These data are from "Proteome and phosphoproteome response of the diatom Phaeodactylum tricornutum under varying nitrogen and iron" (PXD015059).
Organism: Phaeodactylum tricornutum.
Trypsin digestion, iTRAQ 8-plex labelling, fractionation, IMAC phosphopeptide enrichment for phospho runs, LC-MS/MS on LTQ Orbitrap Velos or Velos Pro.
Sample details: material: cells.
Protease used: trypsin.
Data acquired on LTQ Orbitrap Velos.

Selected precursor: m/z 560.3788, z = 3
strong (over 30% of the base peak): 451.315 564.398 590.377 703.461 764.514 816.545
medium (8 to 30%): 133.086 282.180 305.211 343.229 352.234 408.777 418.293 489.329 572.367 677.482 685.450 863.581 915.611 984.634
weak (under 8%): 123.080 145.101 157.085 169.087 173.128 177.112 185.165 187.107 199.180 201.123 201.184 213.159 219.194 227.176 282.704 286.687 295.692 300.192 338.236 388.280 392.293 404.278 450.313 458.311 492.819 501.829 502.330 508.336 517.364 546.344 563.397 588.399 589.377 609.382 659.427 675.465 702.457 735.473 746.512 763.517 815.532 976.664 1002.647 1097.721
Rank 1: [iTRAQ8plex]-LATIIVSLLK[iTRAQ8plex]
Est. probability: 99%
Calculated mass: 1678.1218 Da
Mass error: -4.3 ppm
Explained intensity: 78%
Backbone bonds with an ion: 9 of 9
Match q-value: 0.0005
Source protein: Large ribosomal subunit protein uL13c (rpl13, A0A6B9XR19)
Measured neutral mass: 1678.115 Da
Fragment matches:
m/z 173.13: internal-SL-CO
m/z 185.17: internal-IV-CO
m/z 187.11: internal-VS
m/z 199.18: internal-II-CO
m/z 201.12: internal-SL
m/z 213.16: internal-IV
m/z 227.18: internal-II
m/z 282.18: internal-IVS-H2O
m/z 282.70: y2++
m/z 300.19: internal-IVS
m/z 305.21: intact tag
m/z 418.29: b1
m/z 451.32: y1
m/z 489.33: b2
m/z 564.40: y2
m/z 572.37: b3-H2O
m/z 590.38: b3
m/z 675.47: a4
m/z 677.48: y3
m/z 685.45: b4-H2O
m/z 703.46: b4
m/z 764.51: y4
m/z 816.55: b5
m/z 863.58: y5
m/z 915.61: b6
m/z 976.66: y6
m/z 984.63: b7-H2O
m/z 1002.65: b7
m/z 1097.72: b8-H2O